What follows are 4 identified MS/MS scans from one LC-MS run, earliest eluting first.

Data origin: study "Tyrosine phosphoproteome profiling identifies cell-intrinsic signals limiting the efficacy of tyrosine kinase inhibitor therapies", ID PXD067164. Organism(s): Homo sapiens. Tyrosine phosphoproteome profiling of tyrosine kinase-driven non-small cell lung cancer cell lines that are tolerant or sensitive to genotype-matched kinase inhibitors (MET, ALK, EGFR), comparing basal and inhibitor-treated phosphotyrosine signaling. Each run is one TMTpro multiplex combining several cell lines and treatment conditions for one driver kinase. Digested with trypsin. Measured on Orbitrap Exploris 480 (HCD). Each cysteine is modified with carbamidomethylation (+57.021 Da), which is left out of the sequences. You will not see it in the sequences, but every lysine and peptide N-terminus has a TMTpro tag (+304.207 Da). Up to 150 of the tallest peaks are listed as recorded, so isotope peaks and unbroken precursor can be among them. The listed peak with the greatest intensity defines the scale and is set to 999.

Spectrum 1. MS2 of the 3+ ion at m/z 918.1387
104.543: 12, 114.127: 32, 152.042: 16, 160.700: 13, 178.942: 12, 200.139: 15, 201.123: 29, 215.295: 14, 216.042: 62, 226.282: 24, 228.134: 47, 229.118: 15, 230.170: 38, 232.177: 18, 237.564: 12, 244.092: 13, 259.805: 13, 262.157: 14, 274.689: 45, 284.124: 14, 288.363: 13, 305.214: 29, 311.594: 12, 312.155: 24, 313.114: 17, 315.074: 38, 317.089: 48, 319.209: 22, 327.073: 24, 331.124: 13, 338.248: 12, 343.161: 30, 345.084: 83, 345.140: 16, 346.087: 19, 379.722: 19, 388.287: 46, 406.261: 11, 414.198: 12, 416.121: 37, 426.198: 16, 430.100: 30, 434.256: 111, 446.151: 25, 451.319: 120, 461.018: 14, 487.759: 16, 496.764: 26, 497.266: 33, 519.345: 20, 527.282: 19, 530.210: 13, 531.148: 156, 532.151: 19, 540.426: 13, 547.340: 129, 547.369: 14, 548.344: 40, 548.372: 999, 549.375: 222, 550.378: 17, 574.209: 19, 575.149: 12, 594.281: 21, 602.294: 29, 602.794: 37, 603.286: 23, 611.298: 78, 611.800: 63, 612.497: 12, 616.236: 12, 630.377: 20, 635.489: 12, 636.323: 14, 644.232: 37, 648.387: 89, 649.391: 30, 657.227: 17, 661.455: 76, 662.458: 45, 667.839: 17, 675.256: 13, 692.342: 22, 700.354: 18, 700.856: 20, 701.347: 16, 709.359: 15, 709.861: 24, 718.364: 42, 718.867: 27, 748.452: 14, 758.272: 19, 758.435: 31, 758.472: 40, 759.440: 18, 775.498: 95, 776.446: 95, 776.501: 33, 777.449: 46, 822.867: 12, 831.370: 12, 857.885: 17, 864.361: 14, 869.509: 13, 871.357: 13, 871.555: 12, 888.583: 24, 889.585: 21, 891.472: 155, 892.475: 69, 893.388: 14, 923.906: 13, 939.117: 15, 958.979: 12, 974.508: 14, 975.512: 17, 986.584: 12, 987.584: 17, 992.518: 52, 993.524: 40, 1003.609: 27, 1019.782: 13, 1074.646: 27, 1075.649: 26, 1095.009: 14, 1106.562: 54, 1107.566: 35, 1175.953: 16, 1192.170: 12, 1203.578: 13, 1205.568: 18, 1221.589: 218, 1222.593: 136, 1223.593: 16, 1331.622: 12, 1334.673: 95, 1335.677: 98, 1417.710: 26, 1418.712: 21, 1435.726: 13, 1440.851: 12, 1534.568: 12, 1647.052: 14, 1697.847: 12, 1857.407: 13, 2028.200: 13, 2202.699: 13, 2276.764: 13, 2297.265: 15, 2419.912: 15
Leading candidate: EITQDTNDITY(ph)ADLNLPK (0.95)
Labelled peaks: 548.372 = y2, 549.375 = y2 isotope, 1221.589 = b8, 531.148 = int(TY(ph)AD), 891.472 = b5, 1222.593 = b8 isotope, 547.340 = b2, 451.319 = y1, 434.256 = b1, 1335.677 = b9 isotope, 776.446 = b4, 1334.673 = b9, 775.498 = y4, 648.387 = b3, 345.084 = int(TY(ph)), 661.455 = y3, 892.475 = b5 isotope, 216.042 = Y(ph) immonium, 1106.562 = b7, 992.518 = b6, 317.089 = int(TY(ph)-CO), 228.134 = int(LN), 777.449 = b4 isotope, 662.458 = y3 isotope, 274.689 = y2²⁺, 758.472 = y4-NH3, 993.524 = b6 isotope, 548.344 = b2 isotope, 315.074 = int(Y(ph)A), 416.121 = int(TY(ph)A), 1107.566 = b7 isotope, 776.501 = y4 isotope, 758.435 = b4-H2O, 430.100 = int(Y(ph)AD), 343.161 = int(NDI), 649.391 = b3 isotope, 305.214 = intact tag, 201.123 = int(DI-CO), 1074.646 = y7, 1003.609 = y6, 1417.710 = b10-H2O, 1075.649 = y7 isotope, 446.151 = int(DTND), 709.861 = y9²⁺, 888.583 = y5, 327.073 = int(TY(ph)-H2O), 1418.712 = b10-H2O isotope, 889.585 = y5 isotope, 519.345 = a2, 700.856 = y9-H2O²⁺, 630.377 = b3-H2O, 532.151 = int(TY(ph)AD) isotope, 346.087 = int(TY(ph)) isotope, 759.440 = b4-H2O isotope, 313.114 = int(DTN-H2O), 550.378 = y2 2nd isotope, 975.512 = b6-H2O isotope, 345.140 = int(TQD), 1223.593 = b8 2nd isotope, 701.347 = y9-NH3²⁺, 229.118 = int(DI), 200.139 = int(LN-CO), 748.452 = a4, 974.508 = b6-H2O, 1095.009 = y16-NH3²⁺, 1203.578 = b8-H2O, 244.092 = int(QD), 1435.726 = b10, 331.124 = int(DTN), 986.584 = y6-NH3, 871.555 = y5-NH3, 414.198 = int(ADLN), 406.261 = a1

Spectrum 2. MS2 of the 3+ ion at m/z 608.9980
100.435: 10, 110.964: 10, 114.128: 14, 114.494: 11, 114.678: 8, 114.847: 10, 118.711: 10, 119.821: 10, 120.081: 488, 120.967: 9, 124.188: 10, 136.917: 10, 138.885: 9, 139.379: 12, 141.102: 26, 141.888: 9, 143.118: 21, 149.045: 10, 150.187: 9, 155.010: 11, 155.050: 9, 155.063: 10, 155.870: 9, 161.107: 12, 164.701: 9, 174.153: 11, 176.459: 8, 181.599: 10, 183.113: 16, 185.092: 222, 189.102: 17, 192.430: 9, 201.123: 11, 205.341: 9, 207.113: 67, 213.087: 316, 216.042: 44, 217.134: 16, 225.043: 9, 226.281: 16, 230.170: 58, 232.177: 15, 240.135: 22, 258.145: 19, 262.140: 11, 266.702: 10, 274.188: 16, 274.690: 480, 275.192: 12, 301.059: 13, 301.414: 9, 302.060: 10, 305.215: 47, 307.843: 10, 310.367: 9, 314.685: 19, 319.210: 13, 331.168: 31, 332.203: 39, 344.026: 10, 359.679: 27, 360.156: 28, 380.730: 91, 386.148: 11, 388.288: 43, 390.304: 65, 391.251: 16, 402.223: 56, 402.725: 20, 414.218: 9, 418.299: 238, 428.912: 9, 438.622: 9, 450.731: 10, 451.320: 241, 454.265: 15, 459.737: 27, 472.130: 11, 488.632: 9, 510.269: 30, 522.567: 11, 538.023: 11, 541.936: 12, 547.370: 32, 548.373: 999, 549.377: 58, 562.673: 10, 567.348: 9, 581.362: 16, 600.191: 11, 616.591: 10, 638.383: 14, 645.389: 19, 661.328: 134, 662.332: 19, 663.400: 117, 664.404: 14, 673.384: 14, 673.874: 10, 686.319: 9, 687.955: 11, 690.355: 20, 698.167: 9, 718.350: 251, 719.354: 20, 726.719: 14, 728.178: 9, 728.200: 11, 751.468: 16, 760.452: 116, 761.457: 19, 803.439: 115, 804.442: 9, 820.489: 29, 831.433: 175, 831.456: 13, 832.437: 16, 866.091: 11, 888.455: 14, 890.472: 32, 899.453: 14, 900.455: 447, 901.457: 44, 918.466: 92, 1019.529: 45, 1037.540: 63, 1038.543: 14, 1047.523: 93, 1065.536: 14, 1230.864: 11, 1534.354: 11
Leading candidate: IY(ph)GISFPDPK (0.99)
Labelled peaks: 548.373 = y2, 120.081 = F immonium, 274.690 = y2²⁺, 900.455 = b5-H2O, 213.087 = int(PD), 718.350 = b3, 451.320 = y1, 418.299 = b1, 185.092 = int(PD-CO), 831.433 = b4, 661.328 = b2, 663.400 = y3, 760.452 = y4, 803.439 = a4, 1047.523 = b6-H2O, 918.466 = b5, 380.730 = y4²⁺, 390.304 = a1, 1037.540 = a6, 549.377 = y2 isotope, 305.215 = intact tag, 901.457 = b5-H2O isotope, 216.042 = Y(ph) immonium, 332.203 = y3²⁺, 890.472 = a5, 360.156 = int(FPD), 240.135 = int(GIS-H2O), 690.355 = a3, 719.354 = b3 isotope, 258.145 = int(GIS), 645.389 = y3-H2O, 662.332 = b2 isotope, 761.457 = y4 isotope, 183.113 = int(IS-H2O), 832.437 = b4 isotope, 454.265 = y5²⁺, 664.404 = y3 isotope, 1038.543 = a6 isotope, 1065.536 = b6, 301.059 = int(Y(ph)G), 275.192 = y2²⁺ isotope, 201.123 = int(IS), 804.442 = a4 isotope

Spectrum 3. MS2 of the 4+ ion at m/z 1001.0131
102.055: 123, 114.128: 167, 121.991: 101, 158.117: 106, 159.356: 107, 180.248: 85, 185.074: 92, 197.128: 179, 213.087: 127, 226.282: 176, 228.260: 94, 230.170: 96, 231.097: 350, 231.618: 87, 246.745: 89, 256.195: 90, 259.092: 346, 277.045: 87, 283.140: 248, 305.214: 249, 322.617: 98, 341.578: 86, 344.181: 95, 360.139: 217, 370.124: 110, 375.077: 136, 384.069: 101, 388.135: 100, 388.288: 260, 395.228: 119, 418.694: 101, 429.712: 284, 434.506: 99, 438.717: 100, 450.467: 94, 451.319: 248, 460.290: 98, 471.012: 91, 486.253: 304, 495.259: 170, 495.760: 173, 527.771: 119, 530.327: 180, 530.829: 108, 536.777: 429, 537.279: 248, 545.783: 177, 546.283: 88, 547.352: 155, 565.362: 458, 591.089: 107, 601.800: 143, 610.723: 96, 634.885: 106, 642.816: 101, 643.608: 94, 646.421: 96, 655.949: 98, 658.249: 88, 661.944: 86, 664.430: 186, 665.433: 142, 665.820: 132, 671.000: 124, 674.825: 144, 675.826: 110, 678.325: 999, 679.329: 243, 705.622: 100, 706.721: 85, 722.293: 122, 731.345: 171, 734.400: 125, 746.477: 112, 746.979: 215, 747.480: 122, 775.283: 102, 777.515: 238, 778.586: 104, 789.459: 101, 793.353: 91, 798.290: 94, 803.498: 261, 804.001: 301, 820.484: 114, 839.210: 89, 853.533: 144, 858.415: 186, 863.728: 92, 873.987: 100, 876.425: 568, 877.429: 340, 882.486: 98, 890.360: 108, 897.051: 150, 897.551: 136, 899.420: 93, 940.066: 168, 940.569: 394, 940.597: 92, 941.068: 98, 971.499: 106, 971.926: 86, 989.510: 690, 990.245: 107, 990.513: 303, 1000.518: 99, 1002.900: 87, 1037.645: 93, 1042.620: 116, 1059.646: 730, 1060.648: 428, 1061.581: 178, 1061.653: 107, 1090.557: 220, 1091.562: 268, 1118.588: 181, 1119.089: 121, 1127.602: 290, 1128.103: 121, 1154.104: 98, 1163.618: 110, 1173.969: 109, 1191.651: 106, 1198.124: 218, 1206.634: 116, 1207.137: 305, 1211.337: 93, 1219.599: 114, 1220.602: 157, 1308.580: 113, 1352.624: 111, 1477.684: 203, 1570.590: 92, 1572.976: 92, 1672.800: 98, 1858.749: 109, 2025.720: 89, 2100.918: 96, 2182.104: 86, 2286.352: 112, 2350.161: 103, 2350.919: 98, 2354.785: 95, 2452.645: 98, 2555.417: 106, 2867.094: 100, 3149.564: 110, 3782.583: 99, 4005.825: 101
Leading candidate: EEDPTLTEEEISAMY(ph)SSVNKPGQLVNK (0.95)
Labelled peaks: 678.325 = b3, 1059.646 = y7, 989.510 = b6, 876.425 = b5, 565.362 = y2, 1060.648 = y7 isotope, 877.429 = b5 isotope, 990.513 = b6 isotope, 804.001 = y9²⁺ isotope, 1091.562 = b7 isotope, 803.498 = y9²⁺, 305.214 = intact tag, 283.140 = int(PGQ), 451.319 = y1, 679.329 = b3 isotope, 777.515 = y4, 1090.557 = b7, 360.139 = int(TEE), 1477.684 = b10, 664.430 = y3, 858.415 = b5-H2O, 1118.588 = y14-NH3²⁺, 530.327 = y7²⁺, 1061.581 = y13²⁺, 940.066 = y12²⁺, 1220.602 = b8 isotope, 547.352 = y2-H2O, 665.433 = y3 isotope, 102.055 = E immonium, 1119.089 = y14-NH3²⁺ isotope, 1042.620 = y7-NH3, 1219.599 = b8, 746.477 = y8²⁺, 370.124 = int(EEE-H2O), 530.829 = y7²⁺ isotope, 1061.653 = y7 2nd isotope, 971.499 = b6-H2O, 388.135 = int(EEE), 1154.104 = y15-NH3²⁺, 646.421 = y3-H2O, 344.181 = int(LTE)

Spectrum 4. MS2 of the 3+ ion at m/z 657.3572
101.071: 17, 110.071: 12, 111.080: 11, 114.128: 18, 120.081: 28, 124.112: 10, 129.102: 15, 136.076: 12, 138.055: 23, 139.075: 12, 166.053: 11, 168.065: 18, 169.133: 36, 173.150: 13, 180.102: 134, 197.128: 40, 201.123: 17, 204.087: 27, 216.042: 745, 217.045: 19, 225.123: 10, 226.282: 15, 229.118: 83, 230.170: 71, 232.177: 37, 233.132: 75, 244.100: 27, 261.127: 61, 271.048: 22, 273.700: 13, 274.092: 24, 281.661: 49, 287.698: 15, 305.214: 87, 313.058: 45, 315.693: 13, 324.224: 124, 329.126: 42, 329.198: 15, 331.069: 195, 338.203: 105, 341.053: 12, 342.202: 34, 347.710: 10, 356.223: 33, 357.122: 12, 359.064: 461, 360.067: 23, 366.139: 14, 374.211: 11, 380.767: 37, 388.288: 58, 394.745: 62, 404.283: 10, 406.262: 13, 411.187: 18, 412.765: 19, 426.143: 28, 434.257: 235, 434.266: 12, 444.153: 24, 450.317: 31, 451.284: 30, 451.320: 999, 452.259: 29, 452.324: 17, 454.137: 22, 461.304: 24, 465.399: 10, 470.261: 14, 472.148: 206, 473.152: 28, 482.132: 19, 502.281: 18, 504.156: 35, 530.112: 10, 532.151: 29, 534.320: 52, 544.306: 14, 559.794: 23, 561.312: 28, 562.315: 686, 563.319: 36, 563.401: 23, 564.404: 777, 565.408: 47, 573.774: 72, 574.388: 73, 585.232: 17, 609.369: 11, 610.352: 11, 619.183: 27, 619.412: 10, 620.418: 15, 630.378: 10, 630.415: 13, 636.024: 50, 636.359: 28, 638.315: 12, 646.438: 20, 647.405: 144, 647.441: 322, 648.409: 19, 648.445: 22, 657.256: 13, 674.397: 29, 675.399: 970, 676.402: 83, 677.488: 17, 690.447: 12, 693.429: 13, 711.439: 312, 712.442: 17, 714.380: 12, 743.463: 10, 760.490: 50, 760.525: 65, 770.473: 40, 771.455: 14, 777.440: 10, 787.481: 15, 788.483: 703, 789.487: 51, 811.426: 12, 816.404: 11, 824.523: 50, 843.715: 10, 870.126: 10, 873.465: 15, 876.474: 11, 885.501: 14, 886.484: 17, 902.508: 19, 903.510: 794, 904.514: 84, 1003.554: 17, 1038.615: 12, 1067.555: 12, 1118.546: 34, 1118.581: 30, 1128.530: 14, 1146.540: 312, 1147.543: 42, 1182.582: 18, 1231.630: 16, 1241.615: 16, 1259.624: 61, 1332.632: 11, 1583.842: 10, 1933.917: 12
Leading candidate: EQLIDY(ph)LM(ox)LK (0.99)
Labelled peaks: 451.320 = y1, 675.399 = b3, 903.510 = b5, 564.404 = y2, 216.042 = Y(ph) immonium, 788.483 = b4, 562.315 = b2, 359.064 = int(DY(ph)), 647.441 = y3-CH4SO, 711.439 = y3, 1146.540 = b6, 434.257 = b1, 472.148 = int(IDY(ph)), 331.069 = int(DY(ph)-CO), 647.405 = a3, 324.224 = y3-CH4SO²⁺, 305.214 = intact tag, 904.514 = b5 isotope, 676.402 = b3 isotope, 229.118 = int(ID), 233.132 = int(LM(ox)-CO), 760.525 = y4-CH4SO, 261.127 = int(LM(ox)), 1259.624 = b7, 534.320 = a2, 789.487 = b4 isotope, 760.490 = a4, 636.024 = precursor-CH4SO³⁺, 824.523 = y4, 565.408 = y2 isotope, 1147.543 = b6 isotope, 329.126 = int(Y(ph)L-CO), 770.473 = b4-H2O, 380.767 = y4-CH4SO²⁺, 563.319 = b2 isotope, 504.156 = int(Y(ph)LM(ox)), 1118.546 = a6, 342.202 = int(LID), 356.223 = y3²⁺, 1118.581 = y6-CH4SO, 636.359 = precursor-CH4SO³⁺ isotope, 473.152 = int(IDY(ph)) isotope, 619.183 = int(DY(ph)LM(ox)), 360.067 = int(DY(ph)) isotope, 648.445 = y3-CH4SO isotope, 648.409 = a3 isotope, 412.765 = y4²⁺, 217.045 = Y(ph) immonium isotope, 1182.582 = y6, 452.324 = y1 isotope, 1003.554 = y5-CH4SO, 712.442 = y3 isotope, 886.484 = b5-NH3, 101.071 = Q immonium, 201.123 = int(ID-CO), 585.232 = int(LIDY(ph)), 1241.615 = b7-H2O, 1231.630 = a7, 544.306 = b2-H2O, 885.501 = b5-H2O, 771.455 = b4-NH3, 470.261 = int(QLID), 1128.530 = b6-H2O, 406.262 = a1, 693.429 = y3-H2O, 357.122 = int(Y(ph)L), 136.076 = Y immonium, 1067.555 = y5, 374.211 = int(LM(ox)L), 347.710 = y3-NH3²⁺